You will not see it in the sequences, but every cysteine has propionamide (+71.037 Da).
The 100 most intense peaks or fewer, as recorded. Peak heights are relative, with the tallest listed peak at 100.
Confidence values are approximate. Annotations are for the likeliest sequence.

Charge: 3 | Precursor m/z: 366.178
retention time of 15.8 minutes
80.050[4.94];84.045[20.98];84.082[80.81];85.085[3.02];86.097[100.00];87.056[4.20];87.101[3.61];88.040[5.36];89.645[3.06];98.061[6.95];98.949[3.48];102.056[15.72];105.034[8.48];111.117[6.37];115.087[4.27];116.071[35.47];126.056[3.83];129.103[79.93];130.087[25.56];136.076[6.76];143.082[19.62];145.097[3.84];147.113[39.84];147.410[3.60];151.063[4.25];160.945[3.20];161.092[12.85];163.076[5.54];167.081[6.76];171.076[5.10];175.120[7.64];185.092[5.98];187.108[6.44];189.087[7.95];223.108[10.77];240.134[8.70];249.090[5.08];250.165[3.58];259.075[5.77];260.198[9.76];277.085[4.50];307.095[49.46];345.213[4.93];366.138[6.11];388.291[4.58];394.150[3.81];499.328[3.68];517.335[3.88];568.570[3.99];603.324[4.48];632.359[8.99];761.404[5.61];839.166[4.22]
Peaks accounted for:
147.113 → y(1) +K
260.198 → y(2) +I
388.291 → y(3) +K
517.335 → y(4) +E
632.359 → y(5) +D
761.404 → y(6) +E
189.087 → b(2) +ST
129.103 → y(1)-H2O
130.087 → y(1)-NH3
499.328 → y(4)-H2O
250.165 → y(4)-H2O++
171.076 → b(2)-H2O
161.092 → a(2)
84.045 → immonium E-H2O
84.082 → immonium K-NH3
86.097 → immonium L/I
88.040 → immonium D
102.056 → immonium E
85.085 → immonium K-NH3 13C
87.101 → immonium L/I 13C
Top candidate: STM(+15.99)EDEKIK
ID confidence: firm
Modifications: oxidation on M3
Explained intensity: 62%
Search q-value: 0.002
Measured neutral mass: 1095.512 Da

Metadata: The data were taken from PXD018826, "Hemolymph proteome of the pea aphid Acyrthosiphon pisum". The biological material was derived from Acyrthosiphon pisum. Sample details: strain: LL01; material: hemolymph; extract: hemolymph supernatant, 2D gel spot, trypsin digest; fraction: 2D gel spot 7. Proteins were subjected to digestion with trypsin. Source instrument: Q Exactive.